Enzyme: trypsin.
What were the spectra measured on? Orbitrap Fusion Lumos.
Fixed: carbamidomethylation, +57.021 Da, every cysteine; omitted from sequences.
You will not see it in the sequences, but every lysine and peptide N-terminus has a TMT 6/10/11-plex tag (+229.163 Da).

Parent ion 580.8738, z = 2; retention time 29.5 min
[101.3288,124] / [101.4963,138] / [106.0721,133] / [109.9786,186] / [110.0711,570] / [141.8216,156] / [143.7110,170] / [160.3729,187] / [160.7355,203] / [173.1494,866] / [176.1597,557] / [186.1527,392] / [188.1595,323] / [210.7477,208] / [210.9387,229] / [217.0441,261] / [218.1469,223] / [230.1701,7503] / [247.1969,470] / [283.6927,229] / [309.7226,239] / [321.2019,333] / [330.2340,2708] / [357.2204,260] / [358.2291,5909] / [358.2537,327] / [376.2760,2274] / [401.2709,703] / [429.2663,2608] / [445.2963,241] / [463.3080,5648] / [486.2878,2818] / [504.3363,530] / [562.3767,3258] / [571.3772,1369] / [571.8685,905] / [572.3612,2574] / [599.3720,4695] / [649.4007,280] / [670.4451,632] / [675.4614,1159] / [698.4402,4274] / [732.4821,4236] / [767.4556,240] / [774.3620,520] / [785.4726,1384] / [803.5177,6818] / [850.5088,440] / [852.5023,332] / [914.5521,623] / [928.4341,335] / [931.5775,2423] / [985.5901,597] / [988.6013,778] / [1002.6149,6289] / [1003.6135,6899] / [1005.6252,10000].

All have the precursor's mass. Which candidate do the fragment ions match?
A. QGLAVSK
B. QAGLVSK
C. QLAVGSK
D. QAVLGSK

Option B. Compare the matched b and y ions: 8 for A, 12 for B, 6 for C and 8 for D.

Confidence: 99%
Annotated peaks: 230.1701: intact tag; 330.2340: a1; 358.2291: b1; 376.2760: y1; 401.2709: a2; 429.2663: b2; 445.2963: y2-H2O; 463.3080: y2; 486.2878: b3; 562.3767: y3; 571.3772: a4; 571.8685: precursor-H2O 2+; 572.3612: precursor-NH3 2+; 599.3720: b4; 670.4451: a5; 675.4614: y4; 698.4402: b5; 732.4821: y5; 767.4556: b6-H2O; 785.4726: b6; 803.5177: y6